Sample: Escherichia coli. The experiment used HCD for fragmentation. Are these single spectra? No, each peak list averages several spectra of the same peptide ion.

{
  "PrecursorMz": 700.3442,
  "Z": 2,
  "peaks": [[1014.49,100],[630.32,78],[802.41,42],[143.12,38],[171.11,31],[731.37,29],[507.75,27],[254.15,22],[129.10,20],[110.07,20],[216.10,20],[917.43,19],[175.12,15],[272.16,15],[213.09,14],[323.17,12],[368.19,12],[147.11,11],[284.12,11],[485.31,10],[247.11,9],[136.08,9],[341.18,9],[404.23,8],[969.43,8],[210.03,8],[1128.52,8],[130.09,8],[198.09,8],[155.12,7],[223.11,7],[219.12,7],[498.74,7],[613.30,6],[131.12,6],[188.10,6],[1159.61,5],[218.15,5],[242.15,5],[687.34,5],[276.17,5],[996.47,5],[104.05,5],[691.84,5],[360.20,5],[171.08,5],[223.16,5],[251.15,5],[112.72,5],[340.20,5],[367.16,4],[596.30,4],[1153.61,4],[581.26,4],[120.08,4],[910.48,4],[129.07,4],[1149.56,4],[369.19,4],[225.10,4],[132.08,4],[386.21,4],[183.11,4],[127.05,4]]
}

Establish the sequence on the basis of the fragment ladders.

The precursor has m/z 700.3442 and charge 2+, which gives a neutral mass of 1398.674 Da.

y series from the C-terminal end, starting value H2O + H+ (19.018):
y1 175.12: +156.10 = R
y2 276.17: +101.05 = T
y3 404.23: +128.06 = Q
y5 630.32: +226.09 = a gap that may be E + P (this step gives no order)
y6 731.37: +101.05 = T
y7 802.41: +71.04 = A
y8 917.43: +115.02 = D
y9 1014.49: +97.06 = P
y10 1128.52: +114.03 = N
Final y -> MH+: 271.16 = a gap, left open

b series | from N-terminus | start H+ (1.007):
b2 171.11: +170.10 = a gap that may be A + V, or G + L/I (this step gives no order)
b3 272.16: +101.05 = T
b4 386.21: +114.05 = N
b 996.47: +610.26 = a gap, left open
Interval from the last b ion to the full peptide (MH+ less H2O): 385.20 = a gap, left open

Together the steps give {170.10}TNPDAT{226.09}QTR, with each open stretch written as its mass.

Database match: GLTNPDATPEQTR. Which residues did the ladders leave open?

GL accounts for the 170.10 gap (calc. 170.106).
PE accounts for the 226.09 gap (calc. 226.095).
The peptide's calculated mass is 1398.674 Da.

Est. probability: 0.99
Peak labels: a2 = 143.12 | b2 = 171.11 | y1 = 175.12 | int(TN-CO) = 188.10 | int(TN-H2O) = 198.09 | int(PD) = 213.09 | int(TN) = 216.10 | b3-H2O = 254.15 | b3 = 272.16 | y2 = 276.17 | int(PDA) = 284.12 | b4-H2O = 368.19 | b4 = 386.21 | y3 = 404.23 | y9-H2O++ = 498.74 | y9++ = 507.75 | b6-NH3 = 581.26 | y5-NH3 = 613.30 | y5 = 630.32 | precursor-NH3++ = 691.84 | y6 = 731.37 | y7 = 802.41 | y8 = 917.43 | b10 = 996.47 | y9 = 1014.49 | y10 = 1128.52